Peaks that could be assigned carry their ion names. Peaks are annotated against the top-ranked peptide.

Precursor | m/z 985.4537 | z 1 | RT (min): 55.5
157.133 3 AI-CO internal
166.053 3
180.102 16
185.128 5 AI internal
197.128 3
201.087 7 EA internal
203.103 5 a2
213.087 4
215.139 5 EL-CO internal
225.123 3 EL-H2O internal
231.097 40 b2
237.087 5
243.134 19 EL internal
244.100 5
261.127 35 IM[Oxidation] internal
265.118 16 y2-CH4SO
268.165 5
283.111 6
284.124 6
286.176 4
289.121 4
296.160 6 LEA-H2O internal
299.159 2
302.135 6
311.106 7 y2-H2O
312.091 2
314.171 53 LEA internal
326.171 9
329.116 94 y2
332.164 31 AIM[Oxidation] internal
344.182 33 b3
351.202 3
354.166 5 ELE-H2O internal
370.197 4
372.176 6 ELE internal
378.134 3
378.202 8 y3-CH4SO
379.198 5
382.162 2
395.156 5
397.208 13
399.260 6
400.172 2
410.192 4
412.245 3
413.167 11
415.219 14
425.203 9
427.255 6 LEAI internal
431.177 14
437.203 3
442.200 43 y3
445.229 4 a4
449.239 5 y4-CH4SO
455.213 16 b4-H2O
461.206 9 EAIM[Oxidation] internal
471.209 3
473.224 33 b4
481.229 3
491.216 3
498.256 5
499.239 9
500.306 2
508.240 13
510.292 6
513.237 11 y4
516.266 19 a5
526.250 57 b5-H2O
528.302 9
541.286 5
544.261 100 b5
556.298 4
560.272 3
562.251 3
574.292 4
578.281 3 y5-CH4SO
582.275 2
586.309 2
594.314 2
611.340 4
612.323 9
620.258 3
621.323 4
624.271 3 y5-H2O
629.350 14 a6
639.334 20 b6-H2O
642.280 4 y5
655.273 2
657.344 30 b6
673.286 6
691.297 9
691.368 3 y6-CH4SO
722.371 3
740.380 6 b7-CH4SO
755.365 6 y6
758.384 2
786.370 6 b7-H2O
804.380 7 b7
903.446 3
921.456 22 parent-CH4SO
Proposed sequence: TELEAIM[Oxidation]Y - 99%
Mods: oxidation on M7 | Chemical formula: C43H68N8O16S | Error: -1.0 ppm | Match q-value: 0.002 | Protein's organism: Homo sapiens

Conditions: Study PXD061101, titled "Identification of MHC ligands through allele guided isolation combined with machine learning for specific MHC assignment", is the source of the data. Sample species: Homo sapiens. Sample details: strain: LP-1; material: cell line MHC class I immunopeptides; extract: 50% acetonitrile C18 elution. No protease digestion was performed before the peptides were measured. Acquisition details: instrument Q Exactive, fragmentation HCD.